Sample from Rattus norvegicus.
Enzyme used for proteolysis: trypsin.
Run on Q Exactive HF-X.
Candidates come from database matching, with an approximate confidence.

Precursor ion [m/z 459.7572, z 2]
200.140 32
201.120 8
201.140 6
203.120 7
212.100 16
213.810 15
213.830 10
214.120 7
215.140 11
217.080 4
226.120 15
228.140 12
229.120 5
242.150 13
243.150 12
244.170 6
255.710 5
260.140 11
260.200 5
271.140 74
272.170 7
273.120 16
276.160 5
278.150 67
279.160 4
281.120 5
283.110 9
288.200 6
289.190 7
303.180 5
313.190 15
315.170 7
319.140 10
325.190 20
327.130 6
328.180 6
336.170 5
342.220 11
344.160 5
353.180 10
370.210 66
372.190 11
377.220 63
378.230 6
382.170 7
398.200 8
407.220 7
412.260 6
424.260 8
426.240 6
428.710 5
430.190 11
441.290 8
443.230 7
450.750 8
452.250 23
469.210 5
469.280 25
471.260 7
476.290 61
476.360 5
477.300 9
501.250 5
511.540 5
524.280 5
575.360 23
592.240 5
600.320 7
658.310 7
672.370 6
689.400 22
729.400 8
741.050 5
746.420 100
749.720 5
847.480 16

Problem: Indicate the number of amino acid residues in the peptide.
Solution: Its length is 9 residues.

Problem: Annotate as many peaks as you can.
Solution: 278.150 y2 +MK | 377.220 y3 +V | 476.290 y4 +V | 575.360 y5 +V | 689.400 y6 +N | 746.420 y7 +G | 847.480 y8 +T | 344.160 b4 | 443.230 b5 +V | 672.370 y6-NH3 | 729.400 y7-NH3 | 212.100 b3-H2O | 327.130 b4-NH3 | 524.280 b6-H2O | 450.750 precursor-H2O 2+ | 271.140 internal GNV | 273.120 internal TGN | 370.210 internal GNVV | 372.190 internal TGNV

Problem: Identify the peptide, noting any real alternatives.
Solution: ATGNVVVMK
Confidence in the match: 0.99

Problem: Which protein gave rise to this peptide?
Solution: Aldehyde dehydrogenase, mitochondrial (Aldh2, P11884), residues 203 to 211.

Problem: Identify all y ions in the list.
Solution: y2, y3, y4, y5, y6, y7 and y8.